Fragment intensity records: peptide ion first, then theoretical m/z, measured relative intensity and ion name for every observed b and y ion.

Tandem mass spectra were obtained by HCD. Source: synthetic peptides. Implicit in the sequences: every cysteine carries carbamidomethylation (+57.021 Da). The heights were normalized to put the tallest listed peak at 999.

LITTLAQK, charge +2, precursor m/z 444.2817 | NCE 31
-----
[774.472, 115] y7
[661.388, 999] y6
[560.340, 110] y5
[459.293, 78] y4
[346.208, 128] y3
[275.171, 92] y2
[227.175, 235] b2
[147.113, 156] y1
-----

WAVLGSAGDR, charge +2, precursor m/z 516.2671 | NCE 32
-----
[845.448, 409] y9
[774.410, 817] y8
[675.342, 999] y7
[562.258, 941] y6
[505.237, 117] y5
[470.276, 18] b4
[418.204, 62] y4
[357.192, 306] b3
[347.167, 40] y3
[338.175, 14] y7^2
[258.124, 931] b2
[175.119, 141] y1
-----

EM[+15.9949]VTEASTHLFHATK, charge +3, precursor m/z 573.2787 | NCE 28
-----
[853.468, 46] y7
[794.893, 38] y14^2
[721.375, 799] y13^2
[716.409, 110] y6
[671.841, 999] y12^2
[621.317, 386] y11^2
[556.796, 320] y10^2
[521.277, 94] y9^2
[477.761, 34] y8^2
[456.257, 40] y4
[427.238, 37] y7^2
[376.154, 55] b3
[319.198, 48] y3
[277.085, 121] b2
[248.160, 70] y2
[147.113, 130] y1
-----

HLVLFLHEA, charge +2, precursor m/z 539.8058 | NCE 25
-----
[941.545, 267] y8
[860.514, 97] b7
[828.461, 804] y7
[729.393, 260] y6
[723.455, 440] b6
[616.309, 120] y5
[610.371, 209] b5
[495.282, 999] b8^2
[469.241, 85] y4
[463.303, 71] b4
[430.761, 727] b7^2
[356.156, 277] y3
[350.219, 187] b3
[251.150, 806] b2
[219.098, 53] y2
-----

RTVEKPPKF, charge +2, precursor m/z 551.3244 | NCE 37
-----
[945.540, 27] y8
[808.468, 20] b7
[711.415, 203] b6
[614.362, 999] b5
[488.287, 406] y4
[486.267, 370] b4
[468.785, 702] b8^2
[404.737, 230] b7^2
[391.234, 184] y3
[357.224, 64] b3
[356.211, 694] b6^2
[294.181, 52] y2
[166.086, 25] y1
-----

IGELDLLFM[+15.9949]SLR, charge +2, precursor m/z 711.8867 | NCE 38
-----
[1010.534, 433] y8
[895.507, 355] y7
[669.339, 565] y5
[375.235, 235] y3
[300.155, 999] b3
[175.119, 668] y1
[171.113, 731] b2
-----

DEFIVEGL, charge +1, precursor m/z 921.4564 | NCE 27
-----
[790.362, 28] b7
[733.340, 42] b6
[604.298, 163] b5
[530.318, 18] y5
[505.229, 597] b4
[417.234, 74] y4
[392.145, 999] b3
[318.166, 41] y3
[245.077, 278] b2
[189.123, 19] y2
[132.102, 7] y1
-----

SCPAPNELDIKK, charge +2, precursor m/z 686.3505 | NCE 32
-----
[1124.631, 958] y10
[1027.578, 165] y9
[956.541, 999] y8
[859.488, 67] y7
[745.445, 64] y6
[642.834, 58] y11^2
[616.403, 101] y5
[562.819, 338] y10^2
[514.293, 90] y9^2
[503.319, 70] y4
[478.774, 627] y8^2
[416.160, 68] b4
[388.292, 112] y3
[345.123, 58] b3
[275.208, 82] y2
[248.070, 731] b2
[147.113, 387] y1
-----

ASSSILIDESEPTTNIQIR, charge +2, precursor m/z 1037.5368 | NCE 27
-----
[1741.933, 12] y15
[1658.812, 19] b16
[1628.849, 226] y14
[1515.765, 331] y13
[1402.681, 706] y12
[1287.654, 194] y11
[1158.611, 317] y10
[1132.537, 36] b11
[1071.579, 222] y9
[1003.494, 25] b10
[958.502, 8] y17^2
[942.537, 999] y8
[916.462, 55] b9
[845.484, 31] y7
[814.928, 9] y14^2
[787.420, 38] b8
[758.386, 10] y13^2
[744.436, 46] y6
[672.393, 108] b7
[643.389, 63] y5
[559.309, 204] b6
[529.346, 51] y4
[446.225, 133] b5
[416.262, 137] y3
[333.140, 33] b4
[288.203, 46] y2
[175.119, 63] y1
-----

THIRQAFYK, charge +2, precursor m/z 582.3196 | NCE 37
-----
[1062.584, 18] y8
[1017.526, 238] b8
[925.525, 523] y7
[854.463, 999] b7
[812.441, 213] y6
[707.395, 599] b6
[656.340, 24] y5
[636.358, 146] b5
[531.796, 241] y8^2
[528.282, 52] y4
[508.299, 199] b4
[457.245, 99] y3
[427.735, 268] b7^2
[354.201, 858] b6^2
[352.198, 143] b3
[318.682, 203] b5^2
[310.176, 597] y2
[239.114, 750] b2
[147.113, 797] y1
-----

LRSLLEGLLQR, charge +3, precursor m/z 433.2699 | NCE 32
-----
[882.541, 75] b8
[828.494, 11] y7
[769.457, 433] b7
[715.410, 318] y6
[712.435, 156] b6
[592.859, 7] y10^2
[586.367, 822] y5
[583.393, 553] b5
[529.346, 157] y4
[498.316, 5] b9^2
[470.309, 732] b4
[416.262, 999] y3
[385.232, 13] b7^2
[357.224, 119] b3
[356.721, 5] b6^2
[303.178, 413] y2
[293.687, 3] y5^2
[292.200, 3] b5^2
[270.192, 41] b2
[265.176, 24] y4^2
[235.658, 5] b4^2
[208.634, 66] y3^2
[175.119, 207] y1
[152.092, 3] y2^2
-----

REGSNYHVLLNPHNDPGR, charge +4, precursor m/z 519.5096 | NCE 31
-----
[792.375, 137] y7
[707.311, 339] b6
[695.322, 98] y6
[684.860, 102] y12^2
[642.328, 368] b11^2
[640.310, 160] y17^3
[634.306, 80] b17^3
[616.331, 225] y11^2
[585.307, 199] b10^2
[582.948, 483] b15^3
[566.797, 233] y10^2
[558.263, 305] y5
[544.606, 75] b14^3
[544.247, 229] b5
[528.765, 241] b9^2
[510.254, 270] y9^2
[472.223, 345] b8^2
[456.909, 107] y12^3
[453.712, 146] y8^2
[422.688, 465] b7^2
[396.691, 179] y7^2
[348.165, 65] y6^2
[329.193, 999] y3
[175.119, 180] y1
-----